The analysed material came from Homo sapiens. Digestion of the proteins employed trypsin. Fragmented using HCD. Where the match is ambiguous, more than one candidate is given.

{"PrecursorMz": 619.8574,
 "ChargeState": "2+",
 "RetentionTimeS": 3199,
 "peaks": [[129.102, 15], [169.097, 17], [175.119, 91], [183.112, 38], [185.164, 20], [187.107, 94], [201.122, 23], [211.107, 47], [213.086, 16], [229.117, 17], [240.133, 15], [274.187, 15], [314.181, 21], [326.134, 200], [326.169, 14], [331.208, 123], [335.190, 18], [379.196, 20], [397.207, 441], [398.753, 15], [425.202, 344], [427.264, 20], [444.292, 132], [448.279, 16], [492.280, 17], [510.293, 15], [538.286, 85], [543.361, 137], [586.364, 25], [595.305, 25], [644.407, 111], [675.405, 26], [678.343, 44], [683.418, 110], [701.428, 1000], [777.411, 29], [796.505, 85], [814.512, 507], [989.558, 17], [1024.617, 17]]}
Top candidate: [Gln->pyro-Glu]-QVDVLGTVIGVR - 99%
Mods: cyclisation to pyroglutamate on the N-terminus; Chemical formula: C55H95N15O17; Share of listed intensity explained: 91%; Bond coverage: 10 of 11; Observed mass: 1237.700 Da; Order not shown by the fragments: Q1-V2
Peak labels: 175.119: y1, 183.112: a2, 201.122: int. TV, 211.107: b2, 274.187: y2, 314.181: y3-NH3, 326.134: b3, 331.208: y3, 397.207: a4, 398.753: y8-H2O^2+, 425.202: b4, 427.264: y4-NH3, 444.292: y4, 510.293: a5, 538.286: b5, 543.361: y5, 595.305: b6, 644.407: y6, 678.343: b7-H2O, 683.418: y7-H2O, 701.428: y7, 777.411: b8-H2O, 796.505: y8-H2O, 814.512: y8